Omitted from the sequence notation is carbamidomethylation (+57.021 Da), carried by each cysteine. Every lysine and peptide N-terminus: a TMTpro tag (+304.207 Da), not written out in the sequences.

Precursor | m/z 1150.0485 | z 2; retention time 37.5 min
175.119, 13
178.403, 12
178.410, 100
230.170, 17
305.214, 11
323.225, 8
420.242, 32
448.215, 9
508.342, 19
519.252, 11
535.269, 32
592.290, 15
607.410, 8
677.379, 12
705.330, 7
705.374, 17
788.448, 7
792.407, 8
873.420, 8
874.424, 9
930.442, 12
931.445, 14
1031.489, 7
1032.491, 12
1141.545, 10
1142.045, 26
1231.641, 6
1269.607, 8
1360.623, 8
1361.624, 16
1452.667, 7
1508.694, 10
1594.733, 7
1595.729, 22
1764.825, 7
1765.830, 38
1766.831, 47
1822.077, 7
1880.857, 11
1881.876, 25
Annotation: y1 (175.119); y4 (448.215); y5 (519.252); y6 (705.330); y8 (873.420); y9 (930.442); y10 (1031.489); y13 (1360.623); y15 (1594.733); y17 (1764.825); b1 (420.242); b2 (535.269); b3 (592.290); b4 (705.374); b5 (792.407); a4 (677.379); prec-NH3²⁺ (1141.545); cleaved tag (305.214); y8 13C (874.424); y9 13C (931.445); prec-NH3²⁺ 13C (1142.045)
Likeliest peptide: DDGISFSNQTGPAWAGSER
Conf.: almost certain
Monoisotopic mass: 2298.0837 Da; Error: -0.6 ppm; Bonds covered: 13 of 18; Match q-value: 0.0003; Stretches of unproven order: S7-Q9, P12-A13, G16-E18

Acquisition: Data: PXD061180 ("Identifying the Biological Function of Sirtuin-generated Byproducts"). Species of origin: Homo sapiens. Sample details: strain: HCT116; material: cell lysate; extract: soluble fraction after 48-58 °C heat gradient; multiplexed treatments: water control, O-acetyl-ADP-ribose, ADP-ribose, nicotinamide, NAD, AMP (1 mM each). The protease used was trypsin. Peptides were fragmented with HCD and the spectra were recorded on Orbitrap Fusion Lumos.